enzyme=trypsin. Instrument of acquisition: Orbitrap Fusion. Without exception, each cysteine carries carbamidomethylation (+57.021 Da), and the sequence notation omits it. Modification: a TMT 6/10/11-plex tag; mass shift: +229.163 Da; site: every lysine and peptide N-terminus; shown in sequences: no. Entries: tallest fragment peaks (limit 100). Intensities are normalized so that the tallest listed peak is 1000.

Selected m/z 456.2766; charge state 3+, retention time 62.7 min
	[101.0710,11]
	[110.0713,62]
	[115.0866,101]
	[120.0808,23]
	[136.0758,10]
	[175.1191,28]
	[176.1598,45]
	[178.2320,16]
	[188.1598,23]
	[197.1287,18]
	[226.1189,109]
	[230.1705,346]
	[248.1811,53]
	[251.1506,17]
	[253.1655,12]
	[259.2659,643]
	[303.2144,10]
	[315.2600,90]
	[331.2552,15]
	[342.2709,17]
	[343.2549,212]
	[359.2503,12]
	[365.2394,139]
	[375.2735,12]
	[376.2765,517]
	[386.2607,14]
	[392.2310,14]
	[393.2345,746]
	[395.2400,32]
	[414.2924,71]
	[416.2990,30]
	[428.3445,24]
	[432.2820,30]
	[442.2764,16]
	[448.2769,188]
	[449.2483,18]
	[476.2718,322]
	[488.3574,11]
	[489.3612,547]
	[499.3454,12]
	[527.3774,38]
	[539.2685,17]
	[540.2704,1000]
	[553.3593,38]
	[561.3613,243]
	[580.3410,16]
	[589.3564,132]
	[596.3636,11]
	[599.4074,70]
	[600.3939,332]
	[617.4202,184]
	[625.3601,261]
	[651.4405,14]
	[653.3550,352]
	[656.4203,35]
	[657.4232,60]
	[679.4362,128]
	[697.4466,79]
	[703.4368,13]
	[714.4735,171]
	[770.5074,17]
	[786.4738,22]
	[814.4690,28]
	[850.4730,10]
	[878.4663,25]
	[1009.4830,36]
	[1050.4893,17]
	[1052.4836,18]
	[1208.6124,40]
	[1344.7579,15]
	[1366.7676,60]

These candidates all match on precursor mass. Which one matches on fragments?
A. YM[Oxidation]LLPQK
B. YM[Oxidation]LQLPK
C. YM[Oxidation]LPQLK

Pick C, YM[Oxidation]LPQLK. Counting the matched b and y ions gives 5 for A, 5 for B and 8 for C.

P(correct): 0.99
Assigned peaks:
376.2765  y1 +K
489.3612  y2 +L
617.4202  y3 +Q
714.4735  y4 +P
393.2345  b1 +Y
540.2704  b2 +M[Oxidation]
653.3550  b3 +L
878.4663  b5 +PQ
359.2503  y1-NH3
599.4074  y3-H2O
600.3939  y3-NH3
697.4466  y4-NH3
476.2718  b2-CH4SO
589.3564  b3-CH4SO
814.4690  b5-CH4SO
365.2394  a1
625.3601  a3
850.4730  a5
226.1189  int PQ
101.0710  immonium Q
136.0758  immonium Y
230.1705  intact tag